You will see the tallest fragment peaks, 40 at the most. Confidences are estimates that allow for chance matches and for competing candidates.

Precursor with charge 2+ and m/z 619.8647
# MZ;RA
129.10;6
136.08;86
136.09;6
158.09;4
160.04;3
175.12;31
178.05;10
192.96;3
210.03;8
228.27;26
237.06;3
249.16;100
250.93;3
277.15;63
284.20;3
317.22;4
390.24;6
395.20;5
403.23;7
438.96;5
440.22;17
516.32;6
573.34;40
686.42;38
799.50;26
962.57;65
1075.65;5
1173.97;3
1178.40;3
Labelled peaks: {"175.12": "y1+ +R", "403.23": "y3+ +LD", "516.32": "y4+ +L", "573.34": "y5+ +G", "686.42": "y6+ +I", "799.50": "y7+ +L", "962.57": "y8+ +Y", "1075.65": "y9+ +I", "277.15": "b2+ +YI", "440.22": "b3+ +Y", "158.09": "y1-NH3+", "249.16": "a2+", "284.20": "int LIG", "390.24": "int IYL", "136.08": "immonium Y"}
Peptide call: YIYLIGLLDR - 99%
Modifications: none
Molecular formula: C60H95N13O15
Intensity explained: 85%
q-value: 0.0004

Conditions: Organism(s): Temnothorax nylanderi. The study asks how the cestode Anomotaenia brevis changes its ant intermediate host Temnothorax nylanderi, which lives longer and changes behaviour and colour when infected. Haemolymph proteomes of infected ants and uninfected ants were compared to find parasite-secreted proteins and shifts in host proteins. Haemolymph in ammonium bicarbonate, reduced (DTT), alkylated (iodoacetamide), LysC/trypsin digested, C18 StageTip; nanoLC 50 cm C18, 90 min gradient, Orbitrap Exploris 480 Top20 DDA with HCD. Digested with trypsin. Spectra were acquired by HCD fragmentation.